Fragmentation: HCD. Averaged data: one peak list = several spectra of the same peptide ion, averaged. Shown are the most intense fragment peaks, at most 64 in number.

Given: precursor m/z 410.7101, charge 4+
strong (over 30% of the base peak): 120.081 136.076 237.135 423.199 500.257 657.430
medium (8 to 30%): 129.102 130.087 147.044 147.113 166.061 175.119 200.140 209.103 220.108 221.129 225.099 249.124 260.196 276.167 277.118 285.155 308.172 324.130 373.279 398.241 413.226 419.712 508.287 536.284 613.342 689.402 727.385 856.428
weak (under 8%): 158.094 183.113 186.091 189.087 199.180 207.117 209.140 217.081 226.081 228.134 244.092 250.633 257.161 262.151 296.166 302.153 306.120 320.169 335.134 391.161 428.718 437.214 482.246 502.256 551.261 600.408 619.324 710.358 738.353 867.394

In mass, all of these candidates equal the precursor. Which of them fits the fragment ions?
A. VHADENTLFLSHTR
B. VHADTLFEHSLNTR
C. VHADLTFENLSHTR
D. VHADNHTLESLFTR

Candidate C, VHADLTFENLSHTR. Looking at matched b and y ions, we get 10 for A, 9 for B, 15 for C and 5 for D.

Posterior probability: 0.99
Fragment ions:
ion	m/z
imm. F	120.081
y1-NH3	158.094
y1	175.119
int. NL-CO	200.140
y3(2+)	207.117
int. HA	209.103
a2	209.140
int. TF-CO	221.129
int. SH	225.099
int. EN-H2O	226.081
int. NL	228.134
b2	237.135
int. EN	244.092
int. TF	249.124
y4(2+)	250.633
y2	276.167
int. FE	277.118
b3	308.172
int. HAD	324.130
int. FEN	391.161
y3	413.226
y7-H2O(2+)	419.712
b4	423.199
y7(2+)	428.718
int. HADL	437.214
y4-H2O	482.246
y4	500.257
y8(2+)	502.256
a5	508.287
b5	536.284
y5	613.342
b6-H2O	619.324
y6-NH3	710.358
y6	727.385
y7	856.428